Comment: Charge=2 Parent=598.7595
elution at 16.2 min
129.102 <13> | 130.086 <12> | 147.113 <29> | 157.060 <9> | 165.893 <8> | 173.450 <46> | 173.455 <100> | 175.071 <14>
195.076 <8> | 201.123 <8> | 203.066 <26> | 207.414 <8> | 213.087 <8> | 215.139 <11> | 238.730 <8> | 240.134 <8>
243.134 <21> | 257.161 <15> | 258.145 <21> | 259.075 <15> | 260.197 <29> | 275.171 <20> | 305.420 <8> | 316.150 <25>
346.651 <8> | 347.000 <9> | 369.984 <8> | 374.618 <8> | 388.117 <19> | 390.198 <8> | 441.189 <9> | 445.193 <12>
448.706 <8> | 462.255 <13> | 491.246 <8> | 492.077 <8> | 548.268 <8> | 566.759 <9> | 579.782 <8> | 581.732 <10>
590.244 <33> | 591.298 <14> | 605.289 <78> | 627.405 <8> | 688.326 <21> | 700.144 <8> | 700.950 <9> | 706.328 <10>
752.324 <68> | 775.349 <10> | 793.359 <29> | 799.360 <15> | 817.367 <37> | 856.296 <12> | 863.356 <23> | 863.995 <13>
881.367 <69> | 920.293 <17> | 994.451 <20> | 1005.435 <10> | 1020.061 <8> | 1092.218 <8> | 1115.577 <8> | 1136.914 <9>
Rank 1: SDIEM(ox)GGTDQK - 0.99
PTMs: oxidation on M5 | Source protein: Tyrosine--tRNA ligase (tyrS, A0AA86DZ68) | Position in protein: 187-197 | Species: Sulfurospirillum multivorans | Precursor neutral mass: 1195.504 Da
Peak annotations:
129.102 <13> y1-H2O | 130.086 <12> y1-NH3 | 147.113 <29> y1 | 157.060 <9> none | 165.893 <8> none | 173.450 <46> none | 173.455 <100> none | 175.071 <14> a2
195.076 <8> none | 201.123 <8> none | 203.066 <26> b2 | 207.414 <8> none | 213.087 <8> none | 215.139 <11> int. IE-CO | 238.730 <8> none | 240.134 <8> none
243.134 <21> int. IE | 257.161 <15> y2-H2O | 258.145 <21> y2-NH3 | 259.075 <15> none | 260.197 <29> none | 275.171 <20> y2 | 305.420 <8> none | 316.150 <25> b3
346.651 <8> none | 347.000 <9> none | 369.984 <8> none | 374.618 <8> none | 388.117 <19> none | 390.198 <8> y3 | 441.189 <9> y8^2 | 445.193 <12> b4
448.706 <8> none | 462.255 <13> none | 491.246 <8> y4 | 492.077 <8> none | 548.268 <8> y5 | 566.759 <9> parent-CH4SO^2 | 579.782 <8> none | 581.732 <10> none
590.244 <33> parent-NH3^2 | 591.298 <14> none | 605.289 <78> y6 | 627.405 <8> none | 688.326 <21> y7-CH4SO | 700.144 <8> none | 700.950 <9> none | 706.328 <10> none
752.324 <68> y7 | 775.349 <10> none | 793.359 <29> none | 799.360 <15> none | 817.367 <37> y8-CH4SO | 856.296 <12> none | 863.356 <23> y8-H2O | 863.995 <13> none
881.367 <69> y8 | 920.293 <17> none | 994.451 <20> y9 | 1005.435 <10> none | 1020.061 <8> none | 1092.218 <8> none | 1115.577 <8> none | 1136.914 <9> none

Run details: Species in the dataset: Sulfurospirillum multivorans and Sulfurospirillum cavolei NBRC 109482. Recorded for this sample: material: cells; extract: crude extract, short SDS gel cleanup. Peptides were generated by digestion with trypsin. Measured on Orbitrap Fusion (HCD).